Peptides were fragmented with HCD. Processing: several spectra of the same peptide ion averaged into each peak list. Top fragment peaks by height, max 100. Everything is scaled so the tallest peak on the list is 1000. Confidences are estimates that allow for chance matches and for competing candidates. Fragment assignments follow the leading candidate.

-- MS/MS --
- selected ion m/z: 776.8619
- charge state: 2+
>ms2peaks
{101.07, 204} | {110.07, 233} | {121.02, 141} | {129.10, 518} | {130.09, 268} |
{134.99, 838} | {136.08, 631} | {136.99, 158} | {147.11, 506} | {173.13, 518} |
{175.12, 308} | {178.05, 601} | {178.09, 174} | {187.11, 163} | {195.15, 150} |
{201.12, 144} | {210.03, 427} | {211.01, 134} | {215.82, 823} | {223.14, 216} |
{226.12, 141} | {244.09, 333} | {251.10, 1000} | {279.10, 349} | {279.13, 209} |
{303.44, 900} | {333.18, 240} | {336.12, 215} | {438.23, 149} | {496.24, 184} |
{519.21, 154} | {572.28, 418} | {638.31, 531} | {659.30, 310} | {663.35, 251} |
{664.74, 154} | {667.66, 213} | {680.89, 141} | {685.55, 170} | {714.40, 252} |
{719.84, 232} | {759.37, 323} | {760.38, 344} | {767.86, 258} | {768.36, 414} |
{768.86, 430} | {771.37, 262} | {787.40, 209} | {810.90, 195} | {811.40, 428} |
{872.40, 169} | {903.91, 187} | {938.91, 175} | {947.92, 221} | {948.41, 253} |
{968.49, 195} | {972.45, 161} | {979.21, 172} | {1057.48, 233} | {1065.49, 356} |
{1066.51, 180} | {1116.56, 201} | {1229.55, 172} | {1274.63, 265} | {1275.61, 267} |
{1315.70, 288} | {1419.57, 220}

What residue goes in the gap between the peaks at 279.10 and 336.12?
The spacing of 57.02 matches glycine (G), whose residue mass is 57.02.

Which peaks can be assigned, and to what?
129.10 is y1-H2O, 130.09 is y1-NH3, 136.08 is Y immonium, 147.11 is y1, 251.10 is a2, 279.10 is b2, 333.18 is y3, 336.12 is b3, 496.24 is y4, 659.30 is y5, 767.86 is parent-H2O++, 768.36 is parent-H2O++ isotope, 768.86 is parent-H2O++ 2nd isotope, 787.40 is y6, 1057.48 is b9, 1116.56 is y9, 1274.63 is y11, 1275.61 is y11 isotope

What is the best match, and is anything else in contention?
DYGTSELKYYGEK
Certainty: 0.99
Close rivals: none

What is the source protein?
Colicin I receptor (cirA, P17315), residues 286 to 298.